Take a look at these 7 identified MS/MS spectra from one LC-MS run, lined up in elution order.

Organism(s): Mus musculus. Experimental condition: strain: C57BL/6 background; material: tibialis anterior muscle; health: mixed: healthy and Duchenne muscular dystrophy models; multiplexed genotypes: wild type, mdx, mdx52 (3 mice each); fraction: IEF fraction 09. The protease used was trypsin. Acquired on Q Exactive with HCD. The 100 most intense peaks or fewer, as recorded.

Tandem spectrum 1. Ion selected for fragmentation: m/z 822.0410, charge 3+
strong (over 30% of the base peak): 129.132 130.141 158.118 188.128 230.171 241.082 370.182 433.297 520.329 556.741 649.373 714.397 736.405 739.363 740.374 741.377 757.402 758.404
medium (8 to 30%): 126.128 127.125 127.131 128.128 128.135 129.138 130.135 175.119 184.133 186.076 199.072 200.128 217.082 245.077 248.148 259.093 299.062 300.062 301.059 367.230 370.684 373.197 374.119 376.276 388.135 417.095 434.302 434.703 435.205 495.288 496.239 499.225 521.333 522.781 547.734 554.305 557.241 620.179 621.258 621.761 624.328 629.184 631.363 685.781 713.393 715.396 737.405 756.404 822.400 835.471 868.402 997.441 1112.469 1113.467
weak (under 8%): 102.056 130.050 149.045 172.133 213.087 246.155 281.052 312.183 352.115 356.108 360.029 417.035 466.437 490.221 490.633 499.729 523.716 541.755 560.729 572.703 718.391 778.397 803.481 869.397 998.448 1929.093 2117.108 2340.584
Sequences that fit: {"[TMT6plex]-HQEDEEDEEEEVSESGK[TMT6plex] via the M+1 peak": "very strong"}
Bond coverage: 15 of 16
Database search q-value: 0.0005
Observed mass: 2463.101 Da (M+1 peak)
Peaks accounted for:
mz,ion
520.329,y3
433.297,y2
736.405,y5
556.741,b7^2
230.171,tag ion
241.082,internal-EE-H2O
649.373,y4
739.363,b4
129.132,reporter ion
370.182,b4^2
130.141,reporter ion
997.441,b6
259.093,internal-EE
128.128,reporter ion
376.276,y1
495.288,b2
621.258,b8^2
367.230,b1
129.138,reporter ion
737.405,y5 isotope
130.135,reporter ion
557.241,b7^2 isotope
624.328,b3
128.135,reporter ion
127.131,reporter ion
245.077,internal-ED
621.761,b8^2 isotope
521.333,y3 isotope
126.128,reporter ion
868.402,b5
499.225,b6^2
434.302,y2 isotope
434.703,b5^2
631.363,y4-H2O
835.471,y6
217.082,internal-SE
374.119,internal-EDE
685.781,b9^2
1113.467,b7 isotope
199.072,internal-SE-H2O
1112.469,b7
370.684,b4^2 isotope
388.135,internal-EEE
435.205,b5^2 isotope
248.148,b2^2
547.734,b7-H2O^2
127.125,reporter ion
998.448,b6 isotope
102.056,E immonium
718.391,y5-H2O
356.108,internal-EDE-H2O
490.221,b6-H2O^2
499.729,b6^2 isotope

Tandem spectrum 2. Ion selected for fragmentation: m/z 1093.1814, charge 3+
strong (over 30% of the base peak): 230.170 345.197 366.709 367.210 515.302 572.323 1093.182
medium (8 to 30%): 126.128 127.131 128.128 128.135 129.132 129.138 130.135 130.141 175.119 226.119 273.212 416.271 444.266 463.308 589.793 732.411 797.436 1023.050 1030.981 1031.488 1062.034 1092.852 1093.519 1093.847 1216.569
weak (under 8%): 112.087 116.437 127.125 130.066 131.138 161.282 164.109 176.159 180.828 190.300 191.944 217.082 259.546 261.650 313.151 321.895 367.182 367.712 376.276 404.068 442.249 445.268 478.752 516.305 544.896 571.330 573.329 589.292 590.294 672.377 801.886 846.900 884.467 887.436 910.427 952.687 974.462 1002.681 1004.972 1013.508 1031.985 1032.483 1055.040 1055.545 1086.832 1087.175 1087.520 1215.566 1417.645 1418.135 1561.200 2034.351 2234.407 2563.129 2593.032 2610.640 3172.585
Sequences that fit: {"[TMT6plex]-DVAGPQSESDLEESGPAAEWSGDGSGSLRR via the M+2 peak": "strong"}
Bond coverage: 12 of 29
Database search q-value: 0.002
Organism: Mus musculus
Observed mass: 3276.522 Da (M+2 peak)
Peaks accounted for:
mz,ion
366.709,y7^2
345.197,b1
230.170,tag ion
515.302,b3
367.210,y7^2 isotope
572.323,b4
129.132,reporter ion
732.411,y7
128.128,reporter ion
1031.488,y20^2 isotope
129.138,reporter ion
416.271,a2
444.266,b2
128.135,reporter ion
175.119,y1
127.131,reporter ion
130.141,reporter ion
126.128,reporter ion
130.135,reporter ion
589.793,y11^2 isotope
1030.981,y20^2
226.119,internal-PQ
797.436,b6
1216.569,b10 isotope
1031.985,y20^2 2nd isotope
1215.566,b10
445.268,b2 isotope
1032.483,y20^2 3rd isotope
112.087,R-NH3 immonium
367.712,y7^2 2nd isotope
589.292,y11^2
127.125,reporter ion
571.330,y5-NH3
1013.508,b8
801.886,y16^2
131.138,reporter ion
590.294,y11^2 2nd isotope
887.436,y9-NH3
884.467,b7
1086.832,p-NH3^3
516.305,b3 isotope
1087.175,p-NH3^3 isotope
313.151,internal-PQS
573.329,b4 isotope
217.082,internal-SE

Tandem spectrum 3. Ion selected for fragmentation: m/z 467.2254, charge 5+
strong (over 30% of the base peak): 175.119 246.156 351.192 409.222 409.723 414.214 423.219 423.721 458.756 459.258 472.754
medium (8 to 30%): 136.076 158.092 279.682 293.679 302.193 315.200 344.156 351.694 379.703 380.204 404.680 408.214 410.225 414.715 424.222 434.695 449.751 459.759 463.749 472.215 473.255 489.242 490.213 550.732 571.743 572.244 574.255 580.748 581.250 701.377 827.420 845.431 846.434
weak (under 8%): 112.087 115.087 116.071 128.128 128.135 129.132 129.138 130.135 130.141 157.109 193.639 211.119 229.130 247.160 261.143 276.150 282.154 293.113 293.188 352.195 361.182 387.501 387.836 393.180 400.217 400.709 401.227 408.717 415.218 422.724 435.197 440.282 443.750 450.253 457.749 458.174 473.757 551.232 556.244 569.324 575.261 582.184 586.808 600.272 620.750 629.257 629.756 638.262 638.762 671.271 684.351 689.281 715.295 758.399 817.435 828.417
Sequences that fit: {"[TMT6plex]-RAEDGSVIDYELIDQDAR, carrying a calcium ion in place of two protons (+37.947 Da) at an undetermined site": "strong"}
Organism: Mus musculus
Observed mass: 2331.091 Da
Peaks accounted for:
mz,ion
423.219,b6^2
351.192,b4^2
246.156,y2
414.214,b6-H2O^2
423.721,b6^2 isotope
472.754,b7^2
175.119,y1
136.076,Y immonium
379.703,b5^2
351.694,b4^2 isotope
845.431,b6
580.748,y9^2
293.679,b3^2
414.715,b6-H2O^2 isotope
473.255,b7^2 isotope
827.420,b6-H2O
489.242,y4
581.250,y9^2 isotope
344.156,y3-NH3
571.743,y9-H2O^2
424.222,b6^2 2nd isotope
472.215,y4-NH3
380.204,b5^2 isotope
490.213,y8-H2O^2
463.749,b7-H2O^2
846.434,b6 isotope
434.695,y7^2
572.244,y9-H2O^2 isotope
158.092,y1-NH3
701.377,b4
586.808,b9^2
361.182,y3
440.282,b2-NH3
247.160,y2 isotope
112.087,R-NH3 immonium
817.435,a6
229.130,y2-NH3
129.132,reporter ion
130.141,reporter ion
638.262,y10^2
352.195,b4^2 2nd isotope
435.197,y7^2 isotope
629.756,y10-H2O^2 isotope
193.639,b1^2
828.417,b6-H2O isotope
129.138,reporter ion
569.324,b3-NH3
293.113,internal-YE
629.257,y10-H2O^2
684.351,b4-NH3
473.757,b7^2 2nd isotope
758.399,b5
638.762,y10^2 isotope
130.135,reporter ion
128.135,reporter ion
128.128,reporter ion
415.218,internal-SVID
157.109,y1-H2O

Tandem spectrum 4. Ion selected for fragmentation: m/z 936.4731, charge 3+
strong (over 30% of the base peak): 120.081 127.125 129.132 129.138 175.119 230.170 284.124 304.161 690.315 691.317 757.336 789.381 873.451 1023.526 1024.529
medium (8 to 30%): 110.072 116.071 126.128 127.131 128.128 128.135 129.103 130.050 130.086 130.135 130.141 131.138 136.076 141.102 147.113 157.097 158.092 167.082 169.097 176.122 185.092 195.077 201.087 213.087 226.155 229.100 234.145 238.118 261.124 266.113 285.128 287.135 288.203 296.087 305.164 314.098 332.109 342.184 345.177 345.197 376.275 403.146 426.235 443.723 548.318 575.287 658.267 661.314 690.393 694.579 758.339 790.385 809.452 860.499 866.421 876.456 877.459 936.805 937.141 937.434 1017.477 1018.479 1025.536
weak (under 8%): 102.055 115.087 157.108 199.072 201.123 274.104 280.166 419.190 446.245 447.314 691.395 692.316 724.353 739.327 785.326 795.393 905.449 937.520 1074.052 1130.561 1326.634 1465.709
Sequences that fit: {"[TMT6plex]-DTEDVPMILVGNK[TMT6plex]C[Carbamidomethyl]DLEDER via the M+1 peak": "very strong"}
Bond coverage: 11 of 19
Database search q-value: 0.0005
Observed mass: 2806.397 Da (M+1 peak)
Peaks accounted for:
mz,ion
690.315,b4
304.161,y2
175.119,y1
230.170,tag ion
789.381,b5
129.138,reporter ion
691.317,b4 isotope
127.125,reporter ion
129.132,reporter ion
130.135,reporter ion
128.135,reporter ion
127.131,reporter ion
126.128,reporter ion
130.141,reporter ion
128.128,reporter ion
661.314,y5
131.138,reporter ion
1017.477,b7
790.385,b5 isotope
305.164,y2 isotope
345.197,b1
342.184,internal-PMI
575.287,b3
1018.479,b7 isotope
158.092,y1-NH3
176.122,y1 isotope
287.135,y2-NH3
1130.561,b8
692.316,b4 2nd isotope
102.055,E immonium
419.190,y3
446.245,b2
157.108,y1-H2O

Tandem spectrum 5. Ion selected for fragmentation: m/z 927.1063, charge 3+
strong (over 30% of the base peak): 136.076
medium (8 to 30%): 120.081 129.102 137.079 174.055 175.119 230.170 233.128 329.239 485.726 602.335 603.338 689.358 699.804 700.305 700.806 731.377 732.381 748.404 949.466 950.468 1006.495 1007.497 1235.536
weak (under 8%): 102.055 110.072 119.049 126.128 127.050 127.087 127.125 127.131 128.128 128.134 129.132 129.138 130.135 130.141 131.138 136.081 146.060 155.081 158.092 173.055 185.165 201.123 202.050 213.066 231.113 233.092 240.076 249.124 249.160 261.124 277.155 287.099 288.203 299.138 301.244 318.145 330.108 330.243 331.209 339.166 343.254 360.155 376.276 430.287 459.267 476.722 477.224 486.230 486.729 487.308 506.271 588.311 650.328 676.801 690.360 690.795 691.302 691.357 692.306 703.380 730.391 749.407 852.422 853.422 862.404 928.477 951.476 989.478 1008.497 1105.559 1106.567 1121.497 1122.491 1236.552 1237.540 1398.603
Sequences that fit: {"[TMT6plex]-VTGDEW[Dioxidation]GDNYYLVGPYTEQGVR": "strong"}
Bond coverage: 17 of 21
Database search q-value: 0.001
Organism: Mus musculus
Observed mass: 2778.297 Da
Peaks accounted for:
mz,ion
136.076,Y immonium
1006.495,y9
602.335,b4
731.377,b5
949.466,y8
230.170,tag ion
175.119,y1
1007.497,y9 isotope
689.358,y6
329.239,b1
137.079,Y immonium isotope
1235.536,b9
732.381,b5 isotope
950.468,y8 isotope
233.128,internal-PY-CO
603.338,b4 isotope
459.267,y4
249.160,internal-YL-CO
129.138,reporter ion
127.131,reporter ion
128.134,reporter ion
1121.497,b8
126.128,reporter ion
588.311,y5
130.135,reporter ion
129.132,reporter ion
277.155,internal-YL
690.360,y6 isotope
852.422,y7
1106.567,y10 isotope
331.209,y3
261.124,internal-PY
128.128,reporter ion
127.125,reporter ion
1105.559,y10
430.287,b2
301.244,a1
127.087,internal-GP-CO
155.081,internal-GP
130.141,reporter ion
1122.491,b8 isotope
158.092,y1-NH3
102.055,E immonium
173.055,internal-GD
1398.603,b10
131.138,reporter ion
287.099,internal-GDN
1008.497,y9 2nd isotope
989.478,y9-NH3
318.145,internal-GPY
703.380,a5
853.422,y7 isotope
951.476,y8 2nd isotope
330.243,b1 isotope
487.308,b3

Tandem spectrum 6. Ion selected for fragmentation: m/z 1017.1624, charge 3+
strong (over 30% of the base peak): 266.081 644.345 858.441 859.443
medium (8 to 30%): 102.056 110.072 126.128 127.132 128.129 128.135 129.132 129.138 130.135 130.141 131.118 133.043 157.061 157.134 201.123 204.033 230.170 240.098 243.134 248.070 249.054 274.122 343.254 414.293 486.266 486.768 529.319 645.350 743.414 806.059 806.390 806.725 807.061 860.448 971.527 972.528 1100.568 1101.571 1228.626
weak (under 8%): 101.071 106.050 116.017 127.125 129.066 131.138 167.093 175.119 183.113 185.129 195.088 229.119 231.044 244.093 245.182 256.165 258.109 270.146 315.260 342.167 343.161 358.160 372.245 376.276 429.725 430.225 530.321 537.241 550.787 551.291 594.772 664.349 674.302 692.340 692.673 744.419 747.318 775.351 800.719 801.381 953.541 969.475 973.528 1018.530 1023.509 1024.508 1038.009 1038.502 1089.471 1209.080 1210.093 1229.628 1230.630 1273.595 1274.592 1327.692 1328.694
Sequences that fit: {"[TMT6plex]-LADDVDLEQVANETHGHVGADLAALC[Carbamidomethyl]S": "very strong"}
Bond coverage: 12 of 26
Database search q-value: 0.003
Organism: Mus musculus
Observed mass: 3048.465 Da
Peaks accounted for:
mz,ion
858.441,b6
644.345,b4
859.443,b6 isotope
266.081,y2
971.527,b7
133.043,C(cam) immonium
230.170,tag ion
529.319,b3
110.072,H immonium
743.414,b5
248.070,y2-H2O
1100.568,b8
645.350,b4 isotope
972.528,b7 isotope
240.098,internal-EQ-H2O
1101.571,b8 isotope
860.448,b6 2nd isotope
243.134,internal-LE
274.122,internal-LC[Carbamidomethyl]
127.132,reporter ion
343.254,b1
129.138,reporter ion
128.135,reporter ion
129.132,reporter ion
201.123,internal-DL-CO
1228.626,b9
130.141,reporter ion
126.128,reporter ion
128.129,reporter ion
414.293,b2
102.056,E immonium
157.134,internal-LA-CO
130.135,reporter ion
127.125,reporter ion
744.419,b5 isotope
185.129,internal-LA
1229.628,b9 isotope
258.109,internal-EQ
129.066,internal-GA
101.071,Q immonium
315.260,a1
1327.692,b10
244.093,internal-NE
973.528,b7 2nd isotope
343.161,internal-VGAD
530.321,b3 isotope
1328.694,b10 isotope
229.119,internal-DL
1230.630,b9 2nd isotope
106.050,y1
195.088,internal-HG
256.165,internal-LAA
167.093,internal-HG-CO
131.138,reporter ion
358.160,internal-DLE

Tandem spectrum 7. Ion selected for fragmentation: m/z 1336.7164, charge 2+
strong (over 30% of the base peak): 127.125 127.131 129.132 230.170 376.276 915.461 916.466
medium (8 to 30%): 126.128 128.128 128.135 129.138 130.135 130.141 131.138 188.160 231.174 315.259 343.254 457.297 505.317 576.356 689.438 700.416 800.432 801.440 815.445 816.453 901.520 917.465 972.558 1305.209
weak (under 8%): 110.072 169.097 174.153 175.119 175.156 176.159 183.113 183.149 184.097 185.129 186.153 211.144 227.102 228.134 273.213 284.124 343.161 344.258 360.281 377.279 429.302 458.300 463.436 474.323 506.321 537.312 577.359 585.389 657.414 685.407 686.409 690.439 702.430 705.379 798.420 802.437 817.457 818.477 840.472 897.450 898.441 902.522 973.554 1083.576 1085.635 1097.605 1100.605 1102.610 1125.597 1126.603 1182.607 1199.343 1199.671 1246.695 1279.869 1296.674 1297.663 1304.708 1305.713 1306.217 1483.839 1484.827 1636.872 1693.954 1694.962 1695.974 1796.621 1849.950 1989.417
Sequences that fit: {"[TMT6plex]-LNK[Succinyl]DDPIGNINLAM[Oxidation]EIAEK[TMT6plex]": "strong"}
Bond coverage: 13 of 18
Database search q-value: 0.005
Organism: Mus musculus
Observed mass: 2671.418 Da
Peaks accounted for:
mz,ion
230.170,tag ion
915.461,b5
127.125,reporter ion
129.132,reporter ion
127.131,reporter ion
376.276,y1
916.466,b5 isotope
800.432,b4
131.138,reporter ion
130.135,reporter ion
130.141,reporter ion
343.254,b1
128.135,reporter ion
129.138,reporter ion
576.356,y3
128.128,reporter ion
505.317,y2
457.297,b2
689.438,y4
315.259,a1
901.520,y6-CH4SO
972.558,y7-CH4SO
126.128,reporter ion
801.440,b4 isotope
917.465,b5 2nd isotope
231.174,tag ion isotope
897.450,b5-H2O
898.441,b5-NH3
973.554,y7-CH4SO isotope
902.522,y6-CH4SO isotope
685.407,b3
818.477,y5
577.359,y3 isotope
1085.635,y8-CH4SO
1126.603,b7 isotope
1125.597,b7
343.161,internal-NK[Succinyl]
657.414,a3
429.302,a2
183.149,internal-PI-CO
506.321,y2 isotope
228.134,internal-NI
377.279,y1 isotope
1097.605,a7
686.409,b3 isotope
802.437,b4 2nd isotope
1483.839,y12-CH4SO
690.439,y4 isotope
1636.872,b12
1304.708,p-CH4SO^2
211.144,internal-PI
458.300,b2 isotope
705.379,b10^2
344.258,b1 isotope
185.129,internal-LA